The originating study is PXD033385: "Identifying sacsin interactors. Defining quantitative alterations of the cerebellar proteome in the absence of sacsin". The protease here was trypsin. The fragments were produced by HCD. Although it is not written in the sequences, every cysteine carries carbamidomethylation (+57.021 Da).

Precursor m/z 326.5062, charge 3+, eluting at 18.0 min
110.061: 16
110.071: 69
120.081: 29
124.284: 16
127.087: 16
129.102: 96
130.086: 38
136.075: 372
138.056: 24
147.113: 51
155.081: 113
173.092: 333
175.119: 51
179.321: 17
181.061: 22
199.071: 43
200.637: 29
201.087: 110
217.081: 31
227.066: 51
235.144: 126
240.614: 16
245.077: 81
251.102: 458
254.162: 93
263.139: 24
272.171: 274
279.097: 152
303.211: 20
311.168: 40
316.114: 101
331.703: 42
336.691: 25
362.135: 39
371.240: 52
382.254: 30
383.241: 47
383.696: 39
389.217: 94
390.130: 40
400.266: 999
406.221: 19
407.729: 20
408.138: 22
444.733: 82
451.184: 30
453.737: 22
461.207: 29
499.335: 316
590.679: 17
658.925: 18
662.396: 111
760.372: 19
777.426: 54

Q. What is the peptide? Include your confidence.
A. AEDYVPRK
Certainty: 0.99

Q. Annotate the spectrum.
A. 147.11 (y1 +K), 303.21 (y2 +R), 400.27 (y3 +P), 200.64 (y3^2), 499.34 (y4 +V), 662.40 (y5 +Y), 331.70 (y5^2), 777.43 (y6 +D), 389.22 (y6^2), 453.74 (y7^2 +E), 201.09 (b2 +AE), 316.11 (b3 +D), 129.10 (y1-18), 130.09 (y1-17), 382.25 (y3-18), 383.24 (y3-17), 444.73 (y7-18^2), 173.09 (a2), 217.08 (ED-28 internal), 227.07 (ED-18 internal), 235.14 (YV-28 internal), 245.08 (ED internal), 251.10 (DY-28 internal), 254.16 (PR internal), 263.14 (YV internal), 279.10 (DY internal), 390.13 (EDY-18 internal), 408.14 (EDY internal), 136.08 (imm. Y)

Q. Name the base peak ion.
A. That's y3 at m/z 400.266, in other words the last 3 residues (PRK), charge 1+.

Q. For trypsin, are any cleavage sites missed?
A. The number of missed sites is 1: after R7.

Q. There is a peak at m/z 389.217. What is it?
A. That's y6^2 at m/z 389.217, in other words the last 6 residues (DYVPRK), charge 2+.

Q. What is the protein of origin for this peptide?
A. Transcription elongation factor A protein-like 3 (TCEAL3, Q969E4, Homo sapiens), residues 102 to 109; the same sequence is also encoded elsewhere (other genes: 4).